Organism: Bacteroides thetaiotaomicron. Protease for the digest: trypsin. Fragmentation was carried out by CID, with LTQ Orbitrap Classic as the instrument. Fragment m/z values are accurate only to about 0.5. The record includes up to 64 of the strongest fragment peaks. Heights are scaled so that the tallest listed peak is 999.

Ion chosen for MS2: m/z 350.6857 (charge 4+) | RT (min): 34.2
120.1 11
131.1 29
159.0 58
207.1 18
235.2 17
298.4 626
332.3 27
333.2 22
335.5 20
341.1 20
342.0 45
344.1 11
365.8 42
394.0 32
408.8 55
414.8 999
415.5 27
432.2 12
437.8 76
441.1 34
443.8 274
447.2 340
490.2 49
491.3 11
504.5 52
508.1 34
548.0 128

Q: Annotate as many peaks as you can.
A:
120.1 imm. F
131.1 a2
159.0 b2
298.4 y7+++
414.8 y10+++
443.8 y11+++
447.2 y7++
504.5 y8++
508.1 b5
548.0 y9++

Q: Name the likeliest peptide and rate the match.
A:
1. ASFSDVKENFKK | 99%

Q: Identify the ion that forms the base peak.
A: The signal at m/z 414.8 corresponds to y10+++, namely the last 10 residues (FSDVKENFKK), charge 3+.

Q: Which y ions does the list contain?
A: y7, y8, y9, y10 and y11.

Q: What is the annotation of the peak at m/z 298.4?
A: At m/z 298.4 the ion is y7+++, which denotes the last 7 residues (VKENFKK), charge 3+.

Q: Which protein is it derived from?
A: Membrane protein (BatF92_40000, A0A679HTW0), residues 37 to 48; it is shared, with other genes numbering 2.